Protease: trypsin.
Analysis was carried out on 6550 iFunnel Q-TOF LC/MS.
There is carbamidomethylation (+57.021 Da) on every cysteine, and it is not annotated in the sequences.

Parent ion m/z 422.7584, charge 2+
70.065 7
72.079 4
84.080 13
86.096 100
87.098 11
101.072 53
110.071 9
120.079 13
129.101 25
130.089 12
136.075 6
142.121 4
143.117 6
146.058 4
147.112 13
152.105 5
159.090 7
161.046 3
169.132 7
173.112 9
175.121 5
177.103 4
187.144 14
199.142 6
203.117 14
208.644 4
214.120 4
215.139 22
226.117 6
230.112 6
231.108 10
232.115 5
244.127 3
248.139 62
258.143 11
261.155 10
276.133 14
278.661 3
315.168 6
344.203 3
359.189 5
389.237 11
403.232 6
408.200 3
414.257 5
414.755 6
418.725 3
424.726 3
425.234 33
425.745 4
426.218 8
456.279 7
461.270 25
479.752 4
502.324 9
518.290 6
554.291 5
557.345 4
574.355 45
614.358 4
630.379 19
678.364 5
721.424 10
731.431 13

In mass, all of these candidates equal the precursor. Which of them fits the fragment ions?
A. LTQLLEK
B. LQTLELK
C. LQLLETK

(A)

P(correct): 98%
Interpreted peaks:
84.08,imm K-NH3
86.10,imm L/I
87.10,imm L/I iso1
101.07,imm Q
129.10,y1-H2O
147.11,y1
187.14,a2
215.14,b2
258.14,y2-H2O
389.24,y3
456.28,b4
502.32,y4
630.38,y5
731.43,y6